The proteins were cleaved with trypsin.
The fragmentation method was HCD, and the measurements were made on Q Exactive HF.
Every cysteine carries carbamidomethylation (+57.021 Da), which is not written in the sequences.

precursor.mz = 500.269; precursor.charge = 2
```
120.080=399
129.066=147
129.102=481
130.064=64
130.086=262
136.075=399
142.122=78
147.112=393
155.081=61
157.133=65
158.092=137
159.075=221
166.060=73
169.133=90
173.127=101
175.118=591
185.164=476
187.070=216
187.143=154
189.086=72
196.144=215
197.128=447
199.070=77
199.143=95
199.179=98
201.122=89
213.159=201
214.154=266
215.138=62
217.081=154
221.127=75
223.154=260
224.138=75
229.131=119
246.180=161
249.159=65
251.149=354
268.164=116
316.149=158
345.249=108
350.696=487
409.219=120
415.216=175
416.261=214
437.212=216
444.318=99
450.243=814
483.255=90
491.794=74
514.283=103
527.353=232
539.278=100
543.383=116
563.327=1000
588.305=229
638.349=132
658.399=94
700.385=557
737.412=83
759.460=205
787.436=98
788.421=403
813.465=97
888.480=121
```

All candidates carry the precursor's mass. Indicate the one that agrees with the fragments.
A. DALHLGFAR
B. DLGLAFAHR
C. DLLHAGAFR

A, sequence DALHLGFAR. For the b and y ions, the match counts are 8 for A, 1 for B and 2 for C.

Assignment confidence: 0.99
Fragment annotation:
120.080: imm. F
158.092: y1-NH3
159.075: a2
175.118: y1
187.070: b2
229.131: y2-NH3
350.696: y6++
409.219: a4
437.212: b4
450.243: y4
563.327: y5
700.385: y6
813.465: y7